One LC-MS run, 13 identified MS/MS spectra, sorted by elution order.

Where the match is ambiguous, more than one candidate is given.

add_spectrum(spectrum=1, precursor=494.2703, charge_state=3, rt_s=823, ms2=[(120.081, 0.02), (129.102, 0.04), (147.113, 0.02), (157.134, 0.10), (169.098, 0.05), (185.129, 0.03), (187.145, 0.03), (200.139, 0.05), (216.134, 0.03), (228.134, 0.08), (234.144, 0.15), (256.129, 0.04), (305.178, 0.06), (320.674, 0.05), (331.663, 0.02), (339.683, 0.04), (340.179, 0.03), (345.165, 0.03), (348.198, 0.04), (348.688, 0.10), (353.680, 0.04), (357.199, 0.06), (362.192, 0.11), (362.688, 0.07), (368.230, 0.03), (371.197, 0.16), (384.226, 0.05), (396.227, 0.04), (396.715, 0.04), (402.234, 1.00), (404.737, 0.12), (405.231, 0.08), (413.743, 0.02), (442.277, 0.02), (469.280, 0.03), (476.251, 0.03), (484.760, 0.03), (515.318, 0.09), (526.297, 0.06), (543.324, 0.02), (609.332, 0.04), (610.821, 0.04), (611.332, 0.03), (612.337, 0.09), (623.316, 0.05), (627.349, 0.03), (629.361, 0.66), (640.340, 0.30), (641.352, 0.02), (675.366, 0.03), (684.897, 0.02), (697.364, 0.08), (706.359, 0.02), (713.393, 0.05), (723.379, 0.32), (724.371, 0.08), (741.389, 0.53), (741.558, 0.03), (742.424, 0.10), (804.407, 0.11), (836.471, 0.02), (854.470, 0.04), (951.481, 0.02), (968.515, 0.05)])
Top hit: LNGVIMTGSFRTGK 85%; or anything else 15%
Protein match: L-glutamate gamma-semialdehyde dehydrogenase (CXU09_09940, A0AAP8T8Q5) | Residues whose order the peaks leave open: L1-N2, G3-V4, I5-G8, S9-R11, T12-G13
Ion assignments: 147.113: y1; 305.178: y3; 348.198: y6^2; 627.349: y12^2; 228.134: b2; 384.226: b4; 129.102: y1-H2O; 339.683: y6-NH3^2; 675.366: y13-H2O^2; 611.332: b6-NH3; 200.139: a2; 120.081: imm F

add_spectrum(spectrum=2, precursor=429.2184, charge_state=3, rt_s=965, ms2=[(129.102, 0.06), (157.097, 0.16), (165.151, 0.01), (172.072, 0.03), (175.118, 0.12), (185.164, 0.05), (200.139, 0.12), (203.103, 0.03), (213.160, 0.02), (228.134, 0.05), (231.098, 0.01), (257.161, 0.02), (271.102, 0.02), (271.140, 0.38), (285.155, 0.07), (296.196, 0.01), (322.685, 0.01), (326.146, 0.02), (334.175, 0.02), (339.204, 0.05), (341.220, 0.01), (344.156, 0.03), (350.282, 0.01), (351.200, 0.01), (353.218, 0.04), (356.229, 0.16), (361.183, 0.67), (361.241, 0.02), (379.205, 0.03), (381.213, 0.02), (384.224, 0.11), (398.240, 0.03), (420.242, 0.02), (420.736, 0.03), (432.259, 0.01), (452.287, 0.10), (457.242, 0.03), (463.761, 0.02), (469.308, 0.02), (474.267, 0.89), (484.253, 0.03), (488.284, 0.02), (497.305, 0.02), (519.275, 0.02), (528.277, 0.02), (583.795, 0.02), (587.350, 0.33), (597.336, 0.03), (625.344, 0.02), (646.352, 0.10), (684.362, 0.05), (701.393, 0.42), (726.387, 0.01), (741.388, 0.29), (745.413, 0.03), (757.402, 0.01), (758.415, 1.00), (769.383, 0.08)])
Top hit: TEESLTHAIER 90%
Protein match: succinate dehydrogenase (Amuc_0985, B2UQS9) | Residues whose order the peaks leave open: T1-E2, A8-E10
Ion assignments: 175.118: y1; 488.284: y4; 625.344: y5; 726.387: y6; 420.242: y7^2; 463.761: y8^2; 528.277: y9^2; 231.098: b2; 519.275: y9-H2O^2; 583.795: y10-H2O^2; 203.103: a2
Likely co-fragmented peptide: VGNLIGER (2+), giving 157.097: b2; 271.140: b3; 361.183: y3; 384.224: b4; 474.267: y4; 587.350: y5; 701.393: y6; 758.415: y7

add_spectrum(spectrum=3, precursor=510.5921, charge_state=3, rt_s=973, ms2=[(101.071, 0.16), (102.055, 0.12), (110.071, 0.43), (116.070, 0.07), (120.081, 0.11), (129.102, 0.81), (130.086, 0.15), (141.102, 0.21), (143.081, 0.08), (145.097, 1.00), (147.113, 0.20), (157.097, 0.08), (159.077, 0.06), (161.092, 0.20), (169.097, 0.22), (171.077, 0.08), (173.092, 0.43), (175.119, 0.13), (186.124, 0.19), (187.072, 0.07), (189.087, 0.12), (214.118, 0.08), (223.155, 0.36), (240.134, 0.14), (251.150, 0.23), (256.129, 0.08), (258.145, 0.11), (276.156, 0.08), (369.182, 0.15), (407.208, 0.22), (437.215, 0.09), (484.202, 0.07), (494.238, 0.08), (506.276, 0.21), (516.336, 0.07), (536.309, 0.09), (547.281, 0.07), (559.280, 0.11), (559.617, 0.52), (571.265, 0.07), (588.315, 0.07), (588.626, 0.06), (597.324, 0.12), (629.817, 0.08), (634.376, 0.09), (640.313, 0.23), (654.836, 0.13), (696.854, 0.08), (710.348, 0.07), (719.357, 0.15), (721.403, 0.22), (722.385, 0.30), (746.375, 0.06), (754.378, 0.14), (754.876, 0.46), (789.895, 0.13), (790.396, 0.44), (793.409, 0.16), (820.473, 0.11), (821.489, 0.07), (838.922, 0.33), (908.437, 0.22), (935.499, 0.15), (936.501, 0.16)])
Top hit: HIGEGKDAGEFLEK 99%
Protein match: Tryptophan synthase alpha chain (trpA, B2ULH0) | Residues whose order the peaks leave open: G3-E4, A8-E10
Ion assignments: 147.113: y1; 276.156: y2; 536.309: y4; 793.409: y7; 908.437: y8; 547.281: y10^2; 640.313: y12^2; 696.854: y13^2; 251.150: b2; 437.215: b4; 494.238: b5; 369.182: b7^2; 571.265: b11^2; 129.102: y1-H2O; 130.086: y1-NH3; 258.145: y2-H2O; 223.155: a2; 102.055: imm E; 110.071: imm H; 120.081: imm F
Likely co-fragmented peptide: TATSPAAEDEKDVSKVTMR (4+), giving 173.092: b2; 175.119: y1; 407.208: y3; 506.276: y4; 721.403: y6; 820.473: y7; 935.499: y8

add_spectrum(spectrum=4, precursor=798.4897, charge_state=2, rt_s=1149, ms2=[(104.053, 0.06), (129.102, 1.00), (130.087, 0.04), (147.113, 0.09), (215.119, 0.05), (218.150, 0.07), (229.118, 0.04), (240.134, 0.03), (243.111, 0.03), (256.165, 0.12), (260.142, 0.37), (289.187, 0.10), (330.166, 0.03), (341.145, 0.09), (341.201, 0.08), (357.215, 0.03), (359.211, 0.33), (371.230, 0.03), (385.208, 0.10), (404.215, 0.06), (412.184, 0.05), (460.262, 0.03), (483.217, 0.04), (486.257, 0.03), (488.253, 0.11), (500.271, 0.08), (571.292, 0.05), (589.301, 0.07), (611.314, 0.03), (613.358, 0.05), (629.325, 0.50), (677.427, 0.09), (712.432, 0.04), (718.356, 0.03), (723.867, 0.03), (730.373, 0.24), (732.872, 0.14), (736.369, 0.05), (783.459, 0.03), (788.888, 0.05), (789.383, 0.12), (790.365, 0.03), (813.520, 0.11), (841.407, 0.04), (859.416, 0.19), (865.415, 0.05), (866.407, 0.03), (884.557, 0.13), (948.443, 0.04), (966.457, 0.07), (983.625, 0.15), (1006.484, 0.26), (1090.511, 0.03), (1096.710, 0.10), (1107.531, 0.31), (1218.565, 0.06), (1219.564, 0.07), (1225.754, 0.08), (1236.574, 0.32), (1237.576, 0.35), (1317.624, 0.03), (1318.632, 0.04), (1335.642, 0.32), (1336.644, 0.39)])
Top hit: IEKEIVAPTVAGLKK 90%
Protein match: Phosphoribosylamine--glycine ligase (purD, B2UN65) | Residues whose order the peaks leave open: I1-E2, P8-K14
Ion assignments: 147.113: y1; 813.520: y8; 884.557: y9; 983.625: y10; 1096.710: y11; 1225.754: y12; 677.427: y13^2; 371.230: b3; 500.271: b4; 613.358: b5; 712.432: b6; 783.459: b7; 129.102: y1-H2O; 130.087: y1-NH3
Likely co-fragmented peptide: MKVETFETPQDAAK (2+), giving 218.150: y2; 260.142: b2; 289.187: y3; 359.211: b3; 404.215: y4; 488.253: b4; 589.301: b5; 629.325: y6; 730.373: y7; 736.369: b6; 859.416: y8; 865.415: b7; 966.457: b8; 1006.484: y9; 1107.531: y10; 1236.574: y11; 1335.642: y12

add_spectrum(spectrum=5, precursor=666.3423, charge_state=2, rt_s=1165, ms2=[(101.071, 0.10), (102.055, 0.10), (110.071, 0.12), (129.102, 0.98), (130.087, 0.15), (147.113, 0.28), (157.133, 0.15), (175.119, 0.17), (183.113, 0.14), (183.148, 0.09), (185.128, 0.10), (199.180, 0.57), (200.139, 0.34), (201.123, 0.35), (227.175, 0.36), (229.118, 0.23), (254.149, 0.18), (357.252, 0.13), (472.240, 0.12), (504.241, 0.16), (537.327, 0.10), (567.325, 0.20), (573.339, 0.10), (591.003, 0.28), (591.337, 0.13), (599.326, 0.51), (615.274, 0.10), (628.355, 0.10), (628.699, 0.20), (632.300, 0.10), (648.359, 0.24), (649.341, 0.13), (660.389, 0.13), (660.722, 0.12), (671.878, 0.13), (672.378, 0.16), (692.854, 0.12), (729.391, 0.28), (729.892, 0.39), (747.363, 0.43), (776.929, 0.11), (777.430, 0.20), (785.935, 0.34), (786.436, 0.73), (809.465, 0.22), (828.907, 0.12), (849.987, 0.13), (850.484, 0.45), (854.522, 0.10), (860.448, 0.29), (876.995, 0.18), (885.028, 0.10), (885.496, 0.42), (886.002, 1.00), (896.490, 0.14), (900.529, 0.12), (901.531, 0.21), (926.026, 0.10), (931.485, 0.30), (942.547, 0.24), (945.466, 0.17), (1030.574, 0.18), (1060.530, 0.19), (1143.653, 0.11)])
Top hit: ASLEAIAEDREK 90%
Protein match: 3'-5' exonuclease (Amuc_0573, B2UPD3) | Residues whose order the peaks leave open: A1-L3, A7-E11
Ion assignments: 147.113: y1; 747.363: y6; 860.448: y7; 931.485: y8; 1060.530: y9; 472.240: b5; 129.102: y1-H2O; 130.087: y1-NH3; 254.149: b3-H2O; 102.055: imm E

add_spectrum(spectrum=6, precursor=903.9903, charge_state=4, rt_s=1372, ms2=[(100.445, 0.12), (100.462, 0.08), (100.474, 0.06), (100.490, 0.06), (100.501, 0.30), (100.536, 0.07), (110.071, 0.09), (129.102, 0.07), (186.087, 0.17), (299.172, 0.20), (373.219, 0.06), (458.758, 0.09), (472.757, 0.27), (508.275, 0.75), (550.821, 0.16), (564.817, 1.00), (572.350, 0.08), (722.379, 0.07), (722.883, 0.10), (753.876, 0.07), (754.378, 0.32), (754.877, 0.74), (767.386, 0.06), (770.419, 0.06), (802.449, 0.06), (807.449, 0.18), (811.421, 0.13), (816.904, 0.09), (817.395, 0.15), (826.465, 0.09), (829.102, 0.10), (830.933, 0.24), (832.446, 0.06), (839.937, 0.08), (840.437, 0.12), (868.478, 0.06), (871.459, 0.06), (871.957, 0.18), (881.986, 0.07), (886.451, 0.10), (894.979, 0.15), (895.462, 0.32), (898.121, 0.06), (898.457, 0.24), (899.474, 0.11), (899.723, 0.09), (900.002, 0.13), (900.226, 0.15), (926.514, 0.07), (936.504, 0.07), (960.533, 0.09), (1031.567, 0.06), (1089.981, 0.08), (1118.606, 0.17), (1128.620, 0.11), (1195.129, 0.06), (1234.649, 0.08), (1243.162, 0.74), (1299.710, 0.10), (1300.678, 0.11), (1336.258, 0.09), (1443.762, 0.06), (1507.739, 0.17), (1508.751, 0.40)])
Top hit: TREVLAHHAIPAGANLTVKDGETISAGTMVAKTPR 90%
Protein match: DNA-directed RNA polymerase subunit beta' (rpoC, B2UQY1) | Residues whose order the peaks leave open: T1-H7, P11-L16, T17-V18, K19-I24, G27-T28, M29-V30, A31-K32, T33-R35
Ion assignments: 373.219: y3; 572.350: y5; 802.449: y7; 960.533: y9; 1031.567: y10; 1118.606: y11; 1243.162: y25^2; 829.102: y25^3; 1299.710: y26^2; 807.449: b7; 472.757: b8^2; 508.275: b9^2; 1128.620: b10; 564.817: b10^2; 826.465: b16^2; 926.514: b18^2; 832.446: b24^3; 1443.762: y14-H2O; 722.379: y14-H2O^2; 722.883: y14-NH3^2; 1234.649: y25-NH3^2; 868.478: b17-NH3^2; 899.474: prec-H2O^4; 899.723: prec-NH3^4; 186.087: int(AN); 299.172: int(ANL); 110.071: imm H

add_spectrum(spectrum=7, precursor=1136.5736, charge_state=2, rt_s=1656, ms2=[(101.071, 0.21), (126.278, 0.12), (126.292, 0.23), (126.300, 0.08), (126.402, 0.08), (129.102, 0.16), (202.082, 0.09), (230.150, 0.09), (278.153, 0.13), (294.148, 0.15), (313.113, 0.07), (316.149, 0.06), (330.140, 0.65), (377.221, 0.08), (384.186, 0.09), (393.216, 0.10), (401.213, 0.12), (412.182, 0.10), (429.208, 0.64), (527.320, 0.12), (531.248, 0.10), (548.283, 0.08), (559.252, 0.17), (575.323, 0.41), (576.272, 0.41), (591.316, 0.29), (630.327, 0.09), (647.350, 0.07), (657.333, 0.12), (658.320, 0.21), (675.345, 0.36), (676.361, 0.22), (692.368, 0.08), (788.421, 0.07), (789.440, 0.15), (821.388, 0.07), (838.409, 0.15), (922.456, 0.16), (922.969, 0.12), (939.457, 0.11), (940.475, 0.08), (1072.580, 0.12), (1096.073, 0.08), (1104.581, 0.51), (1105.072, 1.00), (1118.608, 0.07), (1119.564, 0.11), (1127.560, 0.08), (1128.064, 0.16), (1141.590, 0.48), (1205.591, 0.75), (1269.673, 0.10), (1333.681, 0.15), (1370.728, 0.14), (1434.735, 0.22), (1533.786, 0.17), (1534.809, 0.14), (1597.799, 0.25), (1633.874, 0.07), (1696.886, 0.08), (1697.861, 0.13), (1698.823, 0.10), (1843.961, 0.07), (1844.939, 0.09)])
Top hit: SNQVFVYTKPGM[+15.9949]DITPTVMK 95%
Protein match: Outer membrane chaperone Skp (OmpH) (Amuc_0405, B2UND1) | Residues whose order the peaks leave open: S1-N2, P10-I14, P16-T17, M19-K20
Ion assignments: 278.153: y2; 377.221: y3; 575.323: y5; 676.361: y6; 1205.591: y11; 1333.681: y12; 1434.735: y13; 1597.799: y14; 1696.886: y15; 202.082: b2; 330.140: b3; 429.208: b4; 576.272: b5; 675.345: b6; 838.409: b7; 939.457: b8; 129.102: y1-H2O; 1141.590: y11-CH4SO; 1370.728: y13-CH4SO; 313.113: b3-NH3; 412.182: b4-NH3; 559.252: b5-NH3; 657.333: b6-H2O; 658.320: b6-NH3; 821.388: b7-NH3; 401.213: a4; 548.283: a5; 647.350: a6; 1127.560: prec-H2O^2; 1128.064: prec-NH3^2; 230.150: int(TK); 393.216: int(YTK); 101.071: imm Q

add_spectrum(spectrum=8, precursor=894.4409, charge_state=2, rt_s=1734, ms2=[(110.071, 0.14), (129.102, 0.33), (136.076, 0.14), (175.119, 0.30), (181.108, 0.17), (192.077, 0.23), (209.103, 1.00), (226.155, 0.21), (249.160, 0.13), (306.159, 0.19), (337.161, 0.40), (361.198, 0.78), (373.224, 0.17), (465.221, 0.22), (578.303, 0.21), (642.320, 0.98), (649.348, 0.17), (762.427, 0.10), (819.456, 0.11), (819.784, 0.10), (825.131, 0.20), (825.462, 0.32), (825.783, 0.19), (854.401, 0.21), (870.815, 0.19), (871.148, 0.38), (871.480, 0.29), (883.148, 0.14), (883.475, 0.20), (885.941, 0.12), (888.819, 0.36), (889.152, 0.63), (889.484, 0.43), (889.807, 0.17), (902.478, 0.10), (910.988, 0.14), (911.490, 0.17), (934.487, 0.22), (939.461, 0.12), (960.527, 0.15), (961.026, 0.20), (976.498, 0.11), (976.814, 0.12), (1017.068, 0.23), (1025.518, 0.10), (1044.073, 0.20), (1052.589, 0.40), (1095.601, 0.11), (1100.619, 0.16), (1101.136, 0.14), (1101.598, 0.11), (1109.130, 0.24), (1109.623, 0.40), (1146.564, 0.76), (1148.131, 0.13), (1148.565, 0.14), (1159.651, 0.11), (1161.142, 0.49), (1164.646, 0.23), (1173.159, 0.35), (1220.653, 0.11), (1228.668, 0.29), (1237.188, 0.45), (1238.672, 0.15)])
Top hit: GALREDPDVIMVGEMR 90%
Protein match: Twitching motility protein (Amuc_0165, B2ULW5) | Residues whose order the peaks leave open: G1-D6, P7-D8, V9-E14
Ion assignments: 175.119: y1; 306.159: y2; 934.487: y8; 1146.564: y10; 642.320: b6; 854.401: b8

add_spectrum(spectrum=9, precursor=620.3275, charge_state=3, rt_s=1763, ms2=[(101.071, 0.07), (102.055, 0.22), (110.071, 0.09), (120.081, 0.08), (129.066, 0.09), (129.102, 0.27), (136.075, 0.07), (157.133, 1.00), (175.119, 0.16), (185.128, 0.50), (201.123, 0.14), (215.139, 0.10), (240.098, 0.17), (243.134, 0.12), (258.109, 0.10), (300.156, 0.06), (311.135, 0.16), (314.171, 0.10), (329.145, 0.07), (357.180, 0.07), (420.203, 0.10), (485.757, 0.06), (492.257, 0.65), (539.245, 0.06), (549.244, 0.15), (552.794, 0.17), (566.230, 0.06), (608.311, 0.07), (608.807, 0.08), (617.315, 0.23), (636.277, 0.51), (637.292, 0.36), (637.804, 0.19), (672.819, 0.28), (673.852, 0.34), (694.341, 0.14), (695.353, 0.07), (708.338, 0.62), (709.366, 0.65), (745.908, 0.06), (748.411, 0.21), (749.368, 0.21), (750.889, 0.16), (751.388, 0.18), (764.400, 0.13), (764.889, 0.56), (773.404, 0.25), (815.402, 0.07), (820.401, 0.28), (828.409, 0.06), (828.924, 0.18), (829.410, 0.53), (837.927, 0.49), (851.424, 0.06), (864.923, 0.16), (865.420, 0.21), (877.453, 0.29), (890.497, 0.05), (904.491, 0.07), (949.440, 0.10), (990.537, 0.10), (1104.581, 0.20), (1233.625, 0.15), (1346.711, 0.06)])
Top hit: ALEQALENIEKQPGYR 99%
Protein match: Glycosyl transferase family 51 (Amuc_2122, B2UPQ3) | Residues whose order the peaks leave open: A1-L2, Q4-A5, K11-Q12, P13-Y15
Ion assignments: 175.119: y1; 492.257: y4; 748.411: y6; 877.453: y7; 990.537: y8; 1104.581: y9; 552.794: y9^2; 1233.625: y10; 617.315: y10^2; 1346.711: y11; 673.852: y11^2; 773.404: y13^2; 837.927: y14^2; 185.128: b2; 314.171: b3; 608.311: y10-H2O^2; 608.807: y10-NH3^2; 764.400: y13-H2O^2; 764.889: y13-NH3^2; 828.924: y14-H2O^2; 829.410: y14-NH3^2; 851.424: b8-H2O; 157.133: a2; 215.139: int(LE-CO); 240.098: int(EQ-H2O); 243.134: int(LE); 258.109: int(EQ); 311.135: int(EQA-H2O); 329.145: int(EQA); 357.180: int(LEN); 101.071: imm Q; 102.055: imm E; 136.075: imm Y

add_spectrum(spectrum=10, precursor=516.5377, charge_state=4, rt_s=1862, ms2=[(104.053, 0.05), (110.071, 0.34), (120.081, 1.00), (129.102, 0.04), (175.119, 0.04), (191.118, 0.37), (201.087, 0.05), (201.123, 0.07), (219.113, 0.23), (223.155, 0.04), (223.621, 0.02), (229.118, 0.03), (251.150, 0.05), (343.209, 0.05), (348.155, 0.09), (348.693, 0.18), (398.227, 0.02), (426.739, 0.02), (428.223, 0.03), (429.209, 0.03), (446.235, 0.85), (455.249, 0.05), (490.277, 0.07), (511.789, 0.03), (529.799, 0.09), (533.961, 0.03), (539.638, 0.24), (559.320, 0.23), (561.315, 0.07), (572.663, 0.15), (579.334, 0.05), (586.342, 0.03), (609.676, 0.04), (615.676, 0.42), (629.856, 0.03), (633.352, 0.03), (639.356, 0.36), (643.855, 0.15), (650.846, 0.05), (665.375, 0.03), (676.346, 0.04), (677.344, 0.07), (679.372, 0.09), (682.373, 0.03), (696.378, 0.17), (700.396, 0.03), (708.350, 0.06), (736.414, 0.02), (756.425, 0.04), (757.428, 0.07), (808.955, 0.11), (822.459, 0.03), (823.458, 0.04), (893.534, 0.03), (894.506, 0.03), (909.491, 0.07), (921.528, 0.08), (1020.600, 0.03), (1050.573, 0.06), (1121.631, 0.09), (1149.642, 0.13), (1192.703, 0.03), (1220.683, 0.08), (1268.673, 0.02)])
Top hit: FAEVPRPLMLGGVHIPSSR 99%
Protein match: 2-C-methyl-D-erythritol 2,4-cyclodiphosphate synthase (ispF, B2URI3) | Residues whose order the peaks leave open: P5-R6, P7-M9, P16-S18
Ion assignments: 175.119: y1; 446.235: y4; 223.621: y4^2; 559.320: y5; 696.378: y6; 348.693: y6^2; 398.227: y7^2; 426.739: y8^2; 909.491: y9; 455.249: y9^2; 511.789: y10^2; 682.373: y13^2; 808.955: y15^2; 539.638: y15^3; 572.663: y16^3; 615.676: y17^3; 639.356: y18^3; 219.113: b2; 348.155: b3; 1268.673: b12; 428.223: y4-H2O; 429.209: b4-H2O; 191.118: a2; 201.087: int(AE); 201.123: int(EV-CO); 223.155: int(HI-CO); 229.118: int(EV); 251.150: int(HI); 104.053: imm M; 110.071: imm H; 120.081: imm F
Likely co-fragmented peptide: TGIKAGIDIDAFAPR (3+), giving 343.209: y3; 490.277: y4; 561.315: y5; 756.425: b8

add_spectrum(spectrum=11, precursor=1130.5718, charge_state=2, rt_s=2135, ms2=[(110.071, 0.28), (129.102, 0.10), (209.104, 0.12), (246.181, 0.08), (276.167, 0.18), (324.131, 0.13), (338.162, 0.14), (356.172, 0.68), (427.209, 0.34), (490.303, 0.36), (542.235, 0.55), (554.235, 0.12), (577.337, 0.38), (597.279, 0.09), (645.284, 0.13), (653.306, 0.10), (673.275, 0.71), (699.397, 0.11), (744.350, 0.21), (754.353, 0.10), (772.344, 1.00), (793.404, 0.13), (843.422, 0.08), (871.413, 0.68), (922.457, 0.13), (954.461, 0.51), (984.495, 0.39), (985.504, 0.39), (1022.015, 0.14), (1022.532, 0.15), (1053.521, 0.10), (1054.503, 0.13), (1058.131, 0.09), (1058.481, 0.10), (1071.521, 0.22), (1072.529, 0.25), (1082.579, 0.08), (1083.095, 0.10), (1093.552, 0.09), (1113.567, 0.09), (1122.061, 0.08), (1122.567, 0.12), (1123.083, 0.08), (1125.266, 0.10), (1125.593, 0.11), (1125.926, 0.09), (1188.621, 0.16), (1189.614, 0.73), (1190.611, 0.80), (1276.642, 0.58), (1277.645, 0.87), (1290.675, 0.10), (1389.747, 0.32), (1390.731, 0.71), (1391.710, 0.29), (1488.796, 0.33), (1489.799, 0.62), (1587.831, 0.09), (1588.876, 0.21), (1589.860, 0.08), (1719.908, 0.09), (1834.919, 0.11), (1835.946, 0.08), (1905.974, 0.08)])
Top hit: AFHADMVVISPGIETDSPFVK 99%
Protein match: UDP-N-acetylmuramoylalanine--D-glutamate ligase (murD, B2UPV8) | Residues whose order the peaks leave open: A1-H3, P11-I13, T15-D16, P18-F19, V20-K21
Ion assignments: 246.181: y2; 490.303: y4; 577.337: y5; 793.404: y7; 922.457: y8; 1189.614: y11; 1276.642: y12; 1488.796: y14; 356.172: b3; 427.209: b4; 542.235: b5; 673.275: b6; 772.344: b7; 871.413: b8; 984.495: b9; 1071.521: b10; 129.102: y1-H2O; 338.162: b3-H2O; 1053.521: b10-H2O; 645.284: a6; 744.350: a7; 843.422: a8; 1122.061: prec-NH3^2; 209.104: int(HA); 324.131: int(HAD); 110.071: imm H; 985.504: b9 isotope; 1072.529: b10 isotope; 1122.567: prec-NH3^2 isotope; 1190.611: y11 isotope; 1277.645: y12 isotope

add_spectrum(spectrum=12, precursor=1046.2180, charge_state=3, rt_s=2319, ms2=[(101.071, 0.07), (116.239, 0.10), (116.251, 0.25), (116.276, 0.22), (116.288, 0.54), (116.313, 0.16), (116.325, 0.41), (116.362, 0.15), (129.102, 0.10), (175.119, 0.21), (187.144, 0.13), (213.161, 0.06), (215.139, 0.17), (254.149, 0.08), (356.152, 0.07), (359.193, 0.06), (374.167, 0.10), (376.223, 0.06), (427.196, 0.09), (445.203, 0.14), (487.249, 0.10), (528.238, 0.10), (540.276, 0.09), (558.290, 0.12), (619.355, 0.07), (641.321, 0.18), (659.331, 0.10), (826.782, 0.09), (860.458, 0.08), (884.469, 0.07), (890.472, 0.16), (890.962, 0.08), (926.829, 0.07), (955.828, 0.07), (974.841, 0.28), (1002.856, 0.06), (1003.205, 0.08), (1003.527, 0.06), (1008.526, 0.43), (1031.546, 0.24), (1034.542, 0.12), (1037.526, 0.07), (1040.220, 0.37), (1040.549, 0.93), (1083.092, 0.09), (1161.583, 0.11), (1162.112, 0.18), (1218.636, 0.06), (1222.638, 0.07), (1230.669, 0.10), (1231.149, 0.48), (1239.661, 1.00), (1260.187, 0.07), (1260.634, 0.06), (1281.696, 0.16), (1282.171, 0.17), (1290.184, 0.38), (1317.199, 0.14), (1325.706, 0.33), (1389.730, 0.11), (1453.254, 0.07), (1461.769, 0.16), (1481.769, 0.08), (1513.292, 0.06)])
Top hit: ITGSQATPCISEFSLFRQPAGAVRPSIFR 90%
Protein match: alpha-L-fucosidase (Amuc_0392, B2UNB9) | Residues whose order the peaks leave open: P8-I10, S11-R24, P25-F28
Ion assignments: 175.119: y1; 619.355: y5; 1083.092: y19^2; 1239.661: y22^2; 1290.184: y23^2; 1325.706: y24^2; 1389.730: y25^2; 955.828: y26^3; 1461.769: y27^2; 974.841: y27^3; 1008.526: y28^3; 215.139: b2; 359.193: b4; 487.249: b5; 558.290: b6; 659.331: b7; 1481.769: b28^2; 1281.696: y12-NH3; 1230.669: y22-H2O^2; 1231.149: y22-NH3^2; 1317.199: y24-NH3^2; 1453.254: y27-NH3^2; 254.149: b3-H2O; 540.276: b6-H2O; 641.321: b7-H2O; 187.144: a2; 1040.220: prec-H2O^3; 1040.549: prec-NH3^3; 374.167: int(TGSQ); 101.071: imm Q

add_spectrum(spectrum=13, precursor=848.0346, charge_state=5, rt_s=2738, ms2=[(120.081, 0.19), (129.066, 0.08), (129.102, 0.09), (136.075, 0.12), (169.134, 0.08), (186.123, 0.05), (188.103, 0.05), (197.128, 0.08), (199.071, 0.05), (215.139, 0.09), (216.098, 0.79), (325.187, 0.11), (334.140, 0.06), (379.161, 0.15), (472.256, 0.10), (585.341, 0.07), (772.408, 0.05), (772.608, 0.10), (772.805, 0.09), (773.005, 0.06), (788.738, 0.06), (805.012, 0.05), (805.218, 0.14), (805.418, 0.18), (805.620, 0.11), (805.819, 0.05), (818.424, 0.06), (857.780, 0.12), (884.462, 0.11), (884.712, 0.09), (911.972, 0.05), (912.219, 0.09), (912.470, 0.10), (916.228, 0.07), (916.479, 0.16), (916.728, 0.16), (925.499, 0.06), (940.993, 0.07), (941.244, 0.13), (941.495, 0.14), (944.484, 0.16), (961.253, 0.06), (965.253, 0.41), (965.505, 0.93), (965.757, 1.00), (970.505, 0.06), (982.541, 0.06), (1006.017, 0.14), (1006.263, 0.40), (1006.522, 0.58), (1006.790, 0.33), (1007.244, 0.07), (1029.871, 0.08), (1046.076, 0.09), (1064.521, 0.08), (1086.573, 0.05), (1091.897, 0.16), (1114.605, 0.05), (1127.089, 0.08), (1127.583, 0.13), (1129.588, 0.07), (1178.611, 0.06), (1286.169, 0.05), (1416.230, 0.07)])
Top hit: TNYPVQFIWAGKPYPMDHGAIEIFNRLNDLTAKYPR 90%
Protein match: Alpha-glucan phosphorylase (Amuc_0235, B2UMC9) | Residues whose order the peaks leave open: T1-N2, P4-Q6, I8-W9, A10-K12, P13-Y14, P15-D17, G19-I21, E22-N28, D29-R36
Ion assignments: 925.499: y15^2; 1046.076: y18^2; 1114.605: y19^2; 1286.169: y22^2; 857.780: y22^3; 1416.230: y24^2; 944.484: y24^3; 1029.871: y27^3; 1129.588: y29^3; 1178.611: y30^3; 772.408: y33^5; 216.098: b2; 379.161: b3; 1091.897: b28^3; 199.071: b2-NH3; 1064.521: b18-H2O^2; 188.103: a2; 325.187: int(PVQ); 472.256: int(PVQF); 585.341: int(PVQFI); 120.081: imm F; 136.075: imm Y; 772.608: y33^5 isotope; 772.805: y33^5 2nd isotope; 773.005: y33^5 3rd isotope

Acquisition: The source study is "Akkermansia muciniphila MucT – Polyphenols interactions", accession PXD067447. This one is from Akkermansia muciniphila ATCC BAA-835. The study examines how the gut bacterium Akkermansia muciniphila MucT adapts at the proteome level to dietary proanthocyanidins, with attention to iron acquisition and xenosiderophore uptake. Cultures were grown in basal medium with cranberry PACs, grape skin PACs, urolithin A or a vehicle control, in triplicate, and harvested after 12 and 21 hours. Sample conditions: strain: MucT (ATCC BAA-835); material: cells; medium: basal medium; treatment: vehicle control; time: 21 h. Enzymatic digestion was performed using trypsin. Mass spectrometer Orbitrap Exploris 480, fragmentation HCD.